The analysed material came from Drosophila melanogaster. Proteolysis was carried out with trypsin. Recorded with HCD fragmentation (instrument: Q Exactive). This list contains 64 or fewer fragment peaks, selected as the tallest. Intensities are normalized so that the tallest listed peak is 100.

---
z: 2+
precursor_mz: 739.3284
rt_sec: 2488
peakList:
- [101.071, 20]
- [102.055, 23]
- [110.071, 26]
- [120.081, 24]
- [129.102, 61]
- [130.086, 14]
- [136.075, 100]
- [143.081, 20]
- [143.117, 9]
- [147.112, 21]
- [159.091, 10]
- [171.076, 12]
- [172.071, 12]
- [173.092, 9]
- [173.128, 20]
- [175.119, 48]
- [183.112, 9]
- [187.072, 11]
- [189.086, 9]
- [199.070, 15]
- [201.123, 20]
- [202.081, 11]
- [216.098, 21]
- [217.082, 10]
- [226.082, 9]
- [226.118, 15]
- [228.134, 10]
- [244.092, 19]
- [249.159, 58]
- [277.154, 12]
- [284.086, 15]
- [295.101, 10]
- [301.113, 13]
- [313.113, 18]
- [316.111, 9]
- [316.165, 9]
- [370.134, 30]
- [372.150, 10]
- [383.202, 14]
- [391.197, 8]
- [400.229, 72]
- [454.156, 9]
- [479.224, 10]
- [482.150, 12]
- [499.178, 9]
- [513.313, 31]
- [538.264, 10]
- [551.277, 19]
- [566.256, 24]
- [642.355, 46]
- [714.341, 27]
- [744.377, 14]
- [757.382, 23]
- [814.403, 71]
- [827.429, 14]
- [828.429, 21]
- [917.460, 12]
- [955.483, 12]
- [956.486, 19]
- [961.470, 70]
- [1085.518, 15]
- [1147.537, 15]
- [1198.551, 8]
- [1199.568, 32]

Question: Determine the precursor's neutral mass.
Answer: It comes to 1476.642 Da, via (m/z − 1.00728) × 2.

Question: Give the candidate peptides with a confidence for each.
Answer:
- ESNGEFGN(deam)ELPQR, probability 99%

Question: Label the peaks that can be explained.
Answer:
ion	m/z
y(1)	175.119
y(3)	400.229
y(4)	513.313
y(5)	642.355
y(6)	757.382
y(7)	814.403
y(8)	961.470
y(10)	1147.537
b(2)	217.082
y(3)-NH3	383.202
b(2)-H2O	199.070
b(3)-H2O	313.113
b(4)-H2O	370.134
b(5)-H2O	499.178
a(1)	102.055
a(2)	189.086
internal NGE	301.113
imm. Q	101.071
imm. F	120.081

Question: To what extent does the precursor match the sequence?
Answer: Expected m/z 739.3313; deviation -4.0 ppm.